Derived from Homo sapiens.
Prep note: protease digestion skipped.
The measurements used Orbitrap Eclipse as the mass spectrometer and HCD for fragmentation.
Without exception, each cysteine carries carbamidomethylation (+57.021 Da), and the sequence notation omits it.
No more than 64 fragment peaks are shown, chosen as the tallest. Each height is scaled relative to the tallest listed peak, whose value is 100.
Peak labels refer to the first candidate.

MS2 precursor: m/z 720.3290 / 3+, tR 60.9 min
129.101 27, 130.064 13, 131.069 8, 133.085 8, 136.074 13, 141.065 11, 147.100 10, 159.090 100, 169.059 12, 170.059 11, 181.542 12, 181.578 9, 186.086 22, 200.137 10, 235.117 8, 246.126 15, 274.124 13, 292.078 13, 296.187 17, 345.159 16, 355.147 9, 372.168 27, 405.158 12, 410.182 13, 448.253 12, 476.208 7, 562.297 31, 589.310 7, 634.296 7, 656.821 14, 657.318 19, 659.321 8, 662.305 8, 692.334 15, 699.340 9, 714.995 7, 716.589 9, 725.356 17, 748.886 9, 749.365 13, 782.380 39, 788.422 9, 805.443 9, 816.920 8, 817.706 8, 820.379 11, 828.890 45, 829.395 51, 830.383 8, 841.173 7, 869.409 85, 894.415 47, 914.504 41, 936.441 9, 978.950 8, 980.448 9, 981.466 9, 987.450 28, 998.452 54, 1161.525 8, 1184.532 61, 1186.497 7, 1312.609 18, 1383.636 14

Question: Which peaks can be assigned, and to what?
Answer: 159.090 is W immonium; 869.409 is y8; 1184.532 is y10; 998.452 is y9; 829.395 is y14^2 13C; 894.415 is y15^2; 828.890 is y14^2; 782.380 is y7; 562.297 is y5; 987.450 is y16^2; 372.168 is b3; 186.086 is b2; 657.318 is y11^2 13C; 1312.609 is y11; 725.356 is y6; 345.159 is internal-CLA; 692.334 is y12^2; 246.126 is internal-CL-CO; 656.821 is y11^2; 292.078 is internal-MC; 274.124 is internal-CL; 136.074 is Y immonium; 448.253 is y4; 169.059 is b2-NH3; 820.379 is y14-NH3^2; 200.137 is internal-AK; 980.448 is y9-H2O; 748.886 is y13^2; 1161.525 is b9; 978.950 is y16-NH3^2

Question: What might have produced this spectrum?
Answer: ANWMCLAKWESGYNTRAT
How sure: very strong, 99%

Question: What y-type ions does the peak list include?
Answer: y4, y5, y6, y7, y8, y9, y10, y11, y12, y13, y14, y15 and y16.